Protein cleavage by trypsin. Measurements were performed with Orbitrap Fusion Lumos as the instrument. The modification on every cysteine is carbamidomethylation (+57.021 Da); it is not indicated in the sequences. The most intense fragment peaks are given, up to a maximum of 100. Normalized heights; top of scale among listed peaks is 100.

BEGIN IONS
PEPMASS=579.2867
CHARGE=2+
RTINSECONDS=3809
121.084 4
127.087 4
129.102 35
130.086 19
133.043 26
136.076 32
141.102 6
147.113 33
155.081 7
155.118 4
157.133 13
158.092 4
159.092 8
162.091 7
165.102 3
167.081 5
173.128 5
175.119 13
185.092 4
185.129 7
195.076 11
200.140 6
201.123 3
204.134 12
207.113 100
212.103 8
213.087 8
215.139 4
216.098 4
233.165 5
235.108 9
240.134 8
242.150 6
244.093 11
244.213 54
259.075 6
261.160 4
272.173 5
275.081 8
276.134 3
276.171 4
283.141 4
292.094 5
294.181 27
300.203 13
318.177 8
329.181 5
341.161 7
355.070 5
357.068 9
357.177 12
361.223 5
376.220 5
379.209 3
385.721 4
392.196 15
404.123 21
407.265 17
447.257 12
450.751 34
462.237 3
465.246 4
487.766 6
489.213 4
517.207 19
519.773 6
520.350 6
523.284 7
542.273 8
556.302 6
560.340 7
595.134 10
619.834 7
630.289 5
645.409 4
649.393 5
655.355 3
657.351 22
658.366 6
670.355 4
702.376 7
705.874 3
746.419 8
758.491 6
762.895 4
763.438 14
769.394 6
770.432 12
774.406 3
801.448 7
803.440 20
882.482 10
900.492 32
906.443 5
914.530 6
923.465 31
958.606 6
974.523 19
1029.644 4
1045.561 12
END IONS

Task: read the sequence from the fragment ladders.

The precursor is at m/z 579.2867, its charge is 2+, and its neutral mass is 1156.559 Da.

y series, read from the C-terminus, beginning at water plus a proton (19.018):
y1 147.113: +128.095 = K
y2 294.181: +147.068 = F
y3 407.265: +113.084 = L/I
y4 520.350: +113.085 = L/I
y5 649.393: +129.043 = E
y6 763.438: +114.045 = N
y7 923.465: +160.027 = C(+57.02)
Subtract the last y ion from the whole peptide (MH+): 234.10 = maybe A + Y, or F + S, or H + P; order not shown

Together the steps give [234.10 Da]CNELLFK, with each open stretch written as its mass. Mass does not tell L from I, so L stands for either.

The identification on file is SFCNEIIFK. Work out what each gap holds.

- SF: calculated 234.100, observed 234.10
The whole peptide comes to 1156.559 Da, against 1156.559 measured.

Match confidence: 99%
What each peak is:
y1-H2O: 129.102
y1-NH3: 130.086
imm C(cam): 133.043
y1: 147.113
a2: 207.113
b2: 235.108
y2-H2O: 276.171
y2: 294.181
NEI internal: 357.177
CNE internal: 404.123
y3: 407.265
y7²⁺: 462.237
CNEI internal: 517.207
y4: 520.350
y5: 649.393
y6: 763.438
y7-NH3: 906.443
y7: 923.465
Probable co-eluting peptide: GSIPGWLAGTAK/2 at m/z 579.32, with y4 376.220, y5 447.257, y6 560.340, y7 746.419, y8 803.440, y9 900.492